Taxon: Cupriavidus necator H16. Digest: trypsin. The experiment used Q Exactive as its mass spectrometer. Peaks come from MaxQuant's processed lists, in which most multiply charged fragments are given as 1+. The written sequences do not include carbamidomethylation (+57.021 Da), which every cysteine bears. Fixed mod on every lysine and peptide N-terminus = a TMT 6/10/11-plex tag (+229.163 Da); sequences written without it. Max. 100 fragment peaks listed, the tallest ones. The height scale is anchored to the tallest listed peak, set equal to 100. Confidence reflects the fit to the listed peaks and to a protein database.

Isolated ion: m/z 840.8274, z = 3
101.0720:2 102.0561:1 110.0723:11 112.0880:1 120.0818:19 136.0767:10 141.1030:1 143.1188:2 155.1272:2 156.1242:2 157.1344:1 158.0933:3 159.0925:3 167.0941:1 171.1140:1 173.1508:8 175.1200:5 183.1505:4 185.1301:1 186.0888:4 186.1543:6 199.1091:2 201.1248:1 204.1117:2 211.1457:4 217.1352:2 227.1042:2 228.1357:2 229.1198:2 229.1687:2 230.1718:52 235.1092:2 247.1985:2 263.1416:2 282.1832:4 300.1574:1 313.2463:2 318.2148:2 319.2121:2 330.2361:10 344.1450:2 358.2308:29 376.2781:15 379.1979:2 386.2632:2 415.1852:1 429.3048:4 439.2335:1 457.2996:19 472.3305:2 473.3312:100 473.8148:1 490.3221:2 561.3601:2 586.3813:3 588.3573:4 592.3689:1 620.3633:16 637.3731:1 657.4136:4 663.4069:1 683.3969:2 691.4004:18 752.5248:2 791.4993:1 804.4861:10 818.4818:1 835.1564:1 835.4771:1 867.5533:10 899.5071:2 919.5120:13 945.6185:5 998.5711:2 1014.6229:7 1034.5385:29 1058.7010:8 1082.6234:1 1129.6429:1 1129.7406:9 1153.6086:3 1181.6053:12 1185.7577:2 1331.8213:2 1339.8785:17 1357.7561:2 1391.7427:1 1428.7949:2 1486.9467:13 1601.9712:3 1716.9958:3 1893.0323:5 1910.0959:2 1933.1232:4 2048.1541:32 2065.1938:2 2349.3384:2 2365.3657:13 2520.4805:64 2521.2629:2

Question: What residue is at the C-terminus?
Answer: K, lysine.

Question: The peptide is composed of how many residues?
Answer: Its length is 16 residues.

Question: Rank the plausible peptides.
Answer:
1. QVYALDDFPLAIKDPK	0.99

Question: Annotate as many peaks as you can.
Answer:
m/z 376.2781: y1
m/z 473.3312: y2
m/z 588.3573: y3
m/z 945.6185: y4
m/z 1058.7010: y5
m/z 1129.7406: y6
m/z 1339.8785: y8
m/z 1486.9467: y9
m/z 1601.9712: y10
m/z 1716.9958: y11
m/z 358.2308: b1
m/z 457.2996: b2
m/z 620.3633: b3
m/z 691.4004: b4
m/z 804.4861: b5
m/z 919.5120: b6
m/z 1034.5385: b7
m/z 1181.6053: b8
m/z 1391.7427: b10
m/z 1933.1232: b13
m/z 2048.1541: b14
m/z 330.2361: a1
m/z 429.3048: a2
m/z 592.3689: a3
m/z 663.4069: a4
m/z 1153.6086: a8
m/z 835.1564: precursor-NH3+++
m/z 2520.4805: precursor
m/z 157.1344: internal AL-CO
m/z 183.1505: internal PL-CO
m/z 185.1301: internal AL
m/z 201.1248: internal LD-CO
m/z 211.1457: internal PL
m/z 229.1198: internal LD
m/z 235.1092: internal YA
m/z 263.1416: internal VY
m/z 282.1832: internal PLA
m/z 300.1574: internal ALD
m/z 344.1450: internal LDD
m/z 415.1852: internal ALDD
m/z 586.3813: internal IKD
m/z 657.4136: internal AIKD
m/z 752.5248: internal PLAIK
m/z 867.5533: internal PLAIKD
m/z 101.0720: Imm-Q
m/z 120.0818: Imm-F
m/z 136.0767: Imm-Y
m/z 230.1718: tag ion

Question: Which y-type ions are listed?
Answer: y1, y2, y3, y4, y5, y6, y8, y9, y10 and y11.

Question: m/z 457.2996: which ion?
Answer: m/z 457.2996 represents b2, namely the first 2 residues (QV), charge 1+.

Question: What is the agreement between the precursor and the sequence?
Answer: Calc. m/z 840.8275, error -0.2 ppm.

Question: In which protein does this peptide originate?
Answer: Nitrous-oxide reductase (nosZ, Q59105), residues 524 to 539.